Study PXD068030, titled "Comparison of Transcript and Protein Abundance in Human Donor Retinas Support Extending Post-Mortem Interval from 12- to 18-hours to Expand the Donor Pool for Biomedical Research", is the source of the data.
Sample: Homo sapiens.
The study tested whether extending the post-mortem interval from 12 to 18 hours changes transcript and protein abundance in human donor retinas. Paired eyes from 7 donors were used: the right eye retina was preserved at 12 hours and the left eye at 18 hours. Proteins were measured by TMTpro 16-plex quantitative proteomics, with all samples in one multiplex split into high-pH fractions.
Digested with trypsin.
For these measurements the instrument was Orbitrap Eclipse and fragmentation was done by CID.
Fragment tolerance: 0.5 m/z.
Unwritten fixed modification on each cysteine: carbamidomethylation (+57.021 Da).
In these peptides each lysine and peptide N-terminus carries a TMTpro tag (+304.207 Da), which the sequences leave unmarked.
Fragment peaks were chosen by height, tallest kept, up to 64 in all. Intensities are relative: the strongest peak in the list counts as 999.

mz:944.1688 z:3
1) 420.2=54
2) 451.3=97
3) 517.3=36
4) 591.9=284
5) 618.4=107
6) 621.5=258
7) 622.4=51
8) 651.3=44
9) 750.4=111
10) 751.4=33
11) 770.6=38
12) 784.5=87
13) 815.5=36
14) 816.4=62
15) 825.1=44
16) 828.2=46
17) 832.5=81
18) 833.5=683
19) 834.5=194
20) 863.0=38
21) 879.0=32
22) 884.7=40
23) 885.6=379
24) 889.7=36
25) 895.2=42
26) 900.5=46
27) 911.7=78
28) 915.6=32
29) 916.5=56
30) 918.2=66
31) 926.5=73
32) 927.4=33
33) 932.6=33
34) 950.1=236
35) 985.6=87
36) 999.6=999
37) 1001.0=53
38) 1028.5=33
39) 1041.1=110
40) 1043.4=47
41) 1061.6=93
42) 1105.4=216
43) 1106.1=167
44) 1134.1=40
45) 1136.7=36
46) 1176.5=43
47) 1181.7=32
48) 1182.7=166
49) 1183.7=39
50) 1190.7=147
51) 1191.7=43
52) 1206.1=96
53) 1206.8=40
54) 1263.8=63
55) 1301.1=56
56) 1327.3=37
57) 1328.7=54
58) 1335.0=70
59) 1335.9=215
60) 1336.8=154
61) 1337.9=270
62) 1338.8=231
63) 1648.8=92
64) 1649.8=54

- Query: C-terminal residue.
  K, that is, lysine.

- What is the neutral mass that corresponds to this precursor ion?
  2829.485 Da, i.e. (m/z − 1.00728) × 3.

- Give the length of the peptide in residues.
  It has 17 residues.

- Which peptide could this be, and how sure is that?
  {"DCAVKPCQSDEVPDGIK": "99%"}

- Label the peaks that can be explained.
  b1	420.2
y1	451.3
b5 2+	591.9
y3	621.5
y3 iso1	622.4
b3	651.3
b4	750.4
b4 iso1	751.4
b8 2+	784.5
y5-H2O	815.5
y12 2+	825.1
y5	833.5
y5 iso1	834.5
b10 2+	885.6
y6-NH3	915.6
y6	932.6
b11 2+	950.1
b12 2+	999.6
y13 2+	1041.1
y7	1061.6
b14 2+	1105.4
b15 2+	1134.1
y8	1176.5
b16-H2O 2+	1181.7
b5	1182.7
b5 iso1	1183.7
b16 2+	1190.7
y16 2+	1206.1
y9	1263.8
y12	1648.8
y12 iso1	1649.8

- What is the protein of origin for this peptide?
  ERO1-like protein alpha (ERO1A, Q96HE7), residues 98 to 114.

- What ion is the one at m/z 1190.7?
  m/z 1190.7 is b16 2+: the first 16 residues (DCAVKPCQSDEVPDGI), charge 2+.